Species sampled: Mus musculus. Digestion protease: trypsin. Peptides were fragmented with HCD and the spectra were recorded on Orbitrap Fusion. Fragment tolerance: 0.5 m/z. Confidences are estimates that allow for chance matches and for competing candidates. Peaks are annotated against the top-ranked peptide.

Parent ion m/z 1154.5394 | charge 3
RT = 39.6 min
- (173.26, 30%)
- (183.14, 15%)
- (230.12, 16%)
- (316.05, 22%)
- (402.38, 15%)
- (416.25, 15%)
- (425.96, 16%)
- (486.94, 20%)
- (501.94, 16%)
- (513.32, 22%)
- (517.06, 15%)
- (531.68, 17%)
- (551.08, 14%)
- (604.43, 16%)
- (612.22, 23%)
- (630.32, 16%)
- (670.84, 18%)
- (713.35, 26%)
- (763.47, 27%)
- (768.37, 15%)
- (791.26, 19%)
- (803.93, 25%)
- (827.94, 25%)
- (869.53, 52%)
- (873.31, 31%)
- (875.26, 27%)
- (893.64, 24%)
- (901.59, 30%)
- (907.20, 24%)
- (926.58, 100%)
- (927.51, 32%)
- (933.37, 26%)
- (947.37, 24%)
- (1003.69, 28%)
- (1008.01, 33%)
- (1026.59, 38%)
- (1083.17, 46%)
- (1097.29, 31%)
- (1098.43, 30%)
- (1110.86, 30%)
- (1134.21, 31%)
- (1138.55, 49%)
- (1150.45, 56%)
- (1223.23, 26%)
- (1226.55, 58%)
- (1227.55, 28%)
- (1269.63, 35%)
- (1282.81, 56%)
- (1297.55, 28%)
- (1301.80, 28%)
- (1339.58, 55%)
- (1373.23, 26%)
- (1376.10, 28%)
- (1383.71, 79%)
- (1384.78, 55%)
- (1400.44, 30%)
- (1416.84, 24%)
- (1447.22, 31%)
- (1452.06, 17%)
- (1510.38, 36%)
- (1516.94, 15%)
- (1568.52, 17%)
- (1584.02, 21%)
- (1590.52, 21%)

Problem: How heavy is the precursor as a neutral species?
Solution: Computed: 3460.596 Da. Method: (m/z − 1.00728) × 3.

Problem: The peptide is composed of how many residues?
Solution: 33 residues.

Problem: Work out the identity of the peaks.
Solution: y7 (768.37); y8 +T (869.53); y9 +G (926.58); y14 (1383.71); y18++ (907.20); y25++ (1373.23); y26++ +S (1416.84); b3 +SLD (316.05); b7 (630.32); b11 (1097.29); b12 +E (1226.55); b13 +I (1339.58); b17++ (947.37); b25++ (1297.55); b27++ +TG (1376.10); y2-H2O (230.12); y4-H2O (402.38); b2-H2O (183.14); b7-H2O (612.22); a2 (173.26); a5 (416.25); b6-H2O or y10++ (513.32); y9 iso1 (927.51); b12 iso1 (1227.55); y14 iso1 (1384.78)

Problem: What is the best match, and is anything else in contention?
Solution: SLDGASVSENHEIYM(+15.99)KDSVSAAEVGTGQYATTK (confidence 0.99)